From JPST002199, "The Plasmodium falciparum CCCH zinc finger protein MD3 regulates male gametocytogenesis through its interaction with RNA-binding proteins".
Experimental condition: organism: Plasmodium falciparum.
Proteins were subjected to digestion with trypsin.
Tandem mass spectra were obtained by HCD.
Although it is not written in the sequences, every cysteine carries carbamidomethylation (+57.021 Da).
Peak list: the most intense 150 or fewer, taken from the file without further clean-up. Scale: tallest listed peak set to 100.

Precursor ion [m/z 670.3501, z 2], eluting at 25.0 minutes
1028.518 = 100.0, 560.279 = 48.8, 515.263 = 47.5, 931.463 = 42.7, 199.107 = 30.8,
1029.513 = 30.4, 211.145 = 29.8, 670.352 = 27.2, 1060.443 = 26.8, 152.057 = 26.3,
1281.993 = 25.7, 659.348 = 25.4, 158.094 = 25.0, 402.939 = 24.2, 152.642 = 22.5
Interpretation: LPTPDVNNSINR (90%)
Modified residues: none | Molecular formula: C56H94N18O20 | Theoretical neutral mass: 1338.6892 Da | Mass error: -2.6 ppm | Share of listed intensity explained: 54% | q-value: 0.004
Ions assigned:
  158.094 y1-NH3
  199.107 int. PT
  211.145 b2
  670.352 precursor^2+
  931.463 y8
  1028.518 y9
  1029.513 y9 iso1